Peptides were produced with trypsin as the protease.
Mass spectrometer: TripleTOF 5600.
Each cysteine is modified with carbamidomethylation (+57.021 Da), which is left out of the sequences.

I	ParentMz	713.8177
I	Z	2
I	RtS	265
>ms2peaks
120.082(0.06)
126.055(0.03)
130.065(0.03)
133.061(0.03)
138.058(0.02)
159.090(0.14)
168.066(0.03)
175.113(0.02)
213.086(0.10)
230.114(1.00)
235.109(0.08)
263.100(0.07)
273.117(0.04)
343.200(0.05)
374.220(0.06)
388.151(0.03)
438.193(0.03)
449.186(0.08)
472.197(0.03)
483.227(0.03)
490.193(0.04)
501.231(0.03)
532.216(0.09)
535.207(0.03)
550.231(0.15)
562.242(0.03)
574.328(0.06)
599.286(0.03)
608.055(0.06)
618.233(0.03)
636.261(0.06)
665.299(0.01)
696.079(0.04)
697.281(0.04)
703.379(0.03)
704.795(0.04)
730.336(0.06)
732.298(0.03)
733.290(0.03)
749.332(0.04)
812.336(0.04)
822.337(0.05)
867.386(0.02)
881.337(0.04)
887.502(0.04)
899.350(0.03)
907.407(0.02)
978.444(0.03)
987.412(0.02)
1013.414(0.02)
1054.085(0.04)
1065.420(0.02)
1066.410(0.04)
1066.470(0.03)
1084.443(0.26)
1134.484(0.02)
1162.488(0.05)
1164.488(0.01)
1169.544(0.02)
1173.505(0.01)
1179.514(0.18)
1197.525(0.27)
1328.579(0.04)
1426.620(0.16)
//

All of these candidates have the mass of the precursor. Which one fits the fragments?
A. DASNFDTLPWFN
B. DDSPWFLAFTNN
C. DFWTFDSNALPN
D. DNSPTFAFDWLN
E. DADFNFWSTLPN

Answer: C

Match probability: 99%
Labelled peaks:
m/z 120.082: F immonium
m/z 133.061: y1
m/z 159.090: W immonium
m/z 213.086: y2-NH3
m/z 230.114: y2
m/z 235.109: a2
m/z 263.100: b2
m/z 343.200: y3
m/z 449.186: b3
m/z 532.216: b4-H2O
m/z 550.231: b4
m/z 730.336: y7
m/z 812.336: b6
m/z 881.337: b7-H2O
m/z 899.350: b7
m/z 978.444: y9
m/z 1013.414: b8
m/z 1066.410: b9-H2O
m/z 1084.443: b9
m/z 1179.514: b10-H2O
m/z 1197.525: b10